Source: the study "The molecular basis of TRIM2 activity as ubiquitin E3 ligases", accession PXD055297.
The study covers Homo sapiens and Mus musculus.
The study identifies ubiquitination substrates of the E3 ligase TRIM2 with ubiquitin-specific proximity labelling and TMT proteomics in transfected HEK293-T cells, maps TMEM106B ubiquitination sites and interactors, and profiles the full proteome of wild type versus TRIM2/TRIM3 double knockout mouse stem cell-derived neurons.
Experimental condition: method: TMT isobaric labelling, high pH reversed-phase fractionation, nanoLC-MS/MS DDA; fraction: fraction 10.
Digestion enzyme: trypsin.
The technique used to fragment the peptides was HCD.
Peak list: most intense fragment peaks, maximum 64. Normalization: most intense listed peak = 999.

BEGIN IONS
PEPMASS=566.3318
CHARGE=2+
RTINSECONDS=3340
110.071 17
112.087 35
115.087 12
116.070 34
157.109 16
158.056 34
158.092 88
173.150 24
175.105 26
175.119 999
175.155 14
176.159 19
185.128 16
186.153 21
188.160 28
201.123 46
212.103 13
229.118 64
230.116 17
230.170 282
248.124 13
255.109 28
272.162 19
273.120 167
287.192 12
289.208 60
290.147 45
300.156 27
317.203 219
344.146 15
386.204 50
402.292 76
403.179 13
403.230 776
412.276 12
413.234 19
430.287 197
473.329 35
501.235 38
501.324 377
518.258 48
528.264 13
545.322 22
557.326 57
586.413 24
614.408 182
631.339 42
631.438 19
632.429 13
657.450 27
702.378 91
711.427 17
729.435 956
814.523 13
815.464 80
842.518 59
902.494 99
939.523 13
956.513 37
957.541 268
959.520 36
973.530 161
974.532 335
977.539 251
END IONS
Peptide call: (tmt)-SLALDIDR, 99%
Molecular formula: C46[13C]4H87N12[15N]O16 | Bonds covered: 7 of 7 | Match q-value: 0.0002 | Neutral mass: 1130.649 Da | Order not fixed by the main ion series: none
What each peak is: 112.087 -> imm. R-17, 157.109 -> y1-18, 158.092 -> y1-17, 175.119 -> y1, 185.128 -> int(LA), 201.123 -> int(LD-28), 229.118 -> int(LD), 230.170 -> tag ion, 273.120 -> y2-17, 289.208 -> a1, 290.147 -> y2, 300.156 -> int(ALD), 317.203 -> b1, 344.146 -> int(DID), 386.204 -> y3-17, 402.292 -> a2, 403.230 -> y3, 412.276 -> b2-18, 430.287 -> b2, 473.329 -> a3, 501.235 -> y4-17, 501.324 -> b3, 518.258 -> y4, 557.326 -> parent-18^2, 586.413 -> a4, 614.408 -> b4, 631.339 -> y5, 702.378 -> y6, 711.427 -> b5-18, 729.435 -> b5, 814.523 -> a6, 815.464 -> y7, 842.518 -> b6, 957.541 -> b7